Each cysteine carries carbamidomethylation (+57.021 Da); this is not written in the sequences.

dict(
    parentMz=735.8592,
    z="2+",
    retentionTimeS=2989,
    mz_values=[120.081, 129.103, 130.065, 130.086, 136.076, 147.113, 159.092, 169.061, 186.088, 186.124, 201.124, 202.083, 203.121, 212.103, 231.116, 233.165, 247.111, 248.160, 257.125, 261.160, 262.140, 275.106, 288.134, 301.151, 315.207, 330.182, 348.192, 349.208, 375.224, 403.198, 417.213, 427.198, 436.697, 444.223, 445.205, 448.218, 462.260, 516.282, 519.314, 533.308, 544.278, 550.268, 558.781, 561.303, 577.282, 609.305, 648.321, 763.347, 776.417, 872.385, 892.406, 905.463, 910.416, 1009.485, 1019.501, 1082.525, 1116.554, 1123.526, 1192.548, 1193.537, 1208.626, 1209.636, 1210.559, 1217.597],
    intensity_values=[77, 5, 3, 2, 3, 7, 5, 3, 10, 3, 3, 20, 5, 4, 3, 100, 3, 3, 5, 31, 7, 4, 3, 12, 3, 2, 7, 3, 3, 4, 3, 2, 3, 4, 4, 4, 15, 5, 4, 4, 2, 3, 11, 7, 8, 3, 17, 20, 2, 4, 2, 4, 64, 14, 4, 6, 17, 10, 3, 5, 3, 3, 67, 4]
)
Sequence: FISNVFDADSLDK [firm, 99%]
Mods: none
Chemical formula: C66H99N15O23
Mass error: +0.0 ppm
Bond coverage: 11 of 12
Taxon: Synechocystis sp.
Labelled peaks: 147.113 y1; 262.140 y2; 375.224 y3; 462.260 y4; 577.282 y5; 648.321 y6; 763.347 y7; 910.416 y8; 1009.485 y9; 1123.526 y10; 1210.559 y11; 261.160 b2; 348.192 b3; 561.303 b5; 129.103 y1-H2O; 130.086 y1-NH3; 892.406 y8-H2O; 1193.537 y11-NH3; 330.182 b3-H2O; 444.223 b4-H2O; 445.205 b4-NH3; 544.278 b5-NH3; 1192.548 b11-NH3; 233.165 a2; 533.308 a5; 201.124 int(IS); 202.083 int(SN); 301.151 int(SNV); 448.218 int(SNVF); 120.081 imm. F

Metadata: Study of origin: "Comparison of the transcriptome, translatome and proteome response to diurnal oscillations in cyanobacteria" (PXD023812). Derived from Synechocystis sp. PCC 6803 substr. GT-I. Recorded for this sample: strain: PCC 6803 substrain GT-I; material: cells; medium: BG-11; setting: turbidostat photobioreactor, artificial day-night light regime, 7% CO2. Protease used: trypsin. Peptides were fragmented with HCD and the spectra were recorded on Q Exactive HF.